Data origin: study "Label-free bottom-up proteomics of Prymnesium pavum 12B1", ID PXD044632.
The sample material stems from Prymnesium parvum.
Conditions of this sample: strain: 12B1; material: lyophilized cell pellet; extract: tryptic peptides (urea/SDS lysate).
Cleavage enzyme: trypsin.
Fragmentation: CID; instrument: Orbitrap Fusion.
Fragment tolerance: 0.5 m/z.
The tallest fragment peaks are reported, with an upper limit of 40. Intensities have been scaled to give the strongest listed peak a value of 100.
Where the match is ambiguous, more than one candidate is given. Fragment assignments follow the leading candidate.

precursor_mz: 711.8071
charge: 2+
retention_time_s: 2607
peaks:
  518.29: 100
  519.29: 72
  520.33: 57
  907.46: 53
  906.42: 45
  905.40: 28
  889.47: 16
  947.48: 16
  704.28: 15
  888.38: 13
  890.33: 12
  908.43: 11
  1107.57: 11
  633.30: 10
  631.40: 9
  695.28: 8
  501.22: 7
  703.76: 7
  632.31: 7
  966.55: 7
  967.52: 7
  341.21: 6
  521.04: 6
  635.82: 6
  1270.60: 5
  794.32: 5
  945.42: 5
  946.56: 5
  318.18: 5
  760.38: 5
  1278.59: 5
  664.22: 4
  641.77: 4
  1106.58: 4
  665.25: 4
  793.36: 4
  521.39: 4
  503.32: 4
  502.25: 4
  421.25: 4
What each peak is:
m/z 421.25: y(3)+ +NC[Carbamidomethyl]K
m/z 518.29: y(4)+ +P
m/z 631.40: y(5)+ +I
m/z 945.42: y(8)+ +GEQ
m/z 318.18: b(3)+ +GPY
m/z 664.22: b(6)+ +C[Carbamidomethyl]GE
m/z 905.40: b(8)+ +QI
m/z 501.22: y(4)-NH3+
m/z 888.38: y(7)+ or b(8)-NH3+
Proposed sequence: GPYC[Carbamidomethyl]GEQIPNC[Carbamidomethyl]K 0.99
Mods: carbamidomethylation on C4 and carbamidomethylation on C11 | Calculated mass: 1421.6068 Da | Precursor mass error: -5.0 ppm | Intensity explained: 29% | Bond coverage: 6 of 11 | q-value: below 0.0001 | Organism: Prymnesium parvum | Precursor neutral mass: 1421.600 Da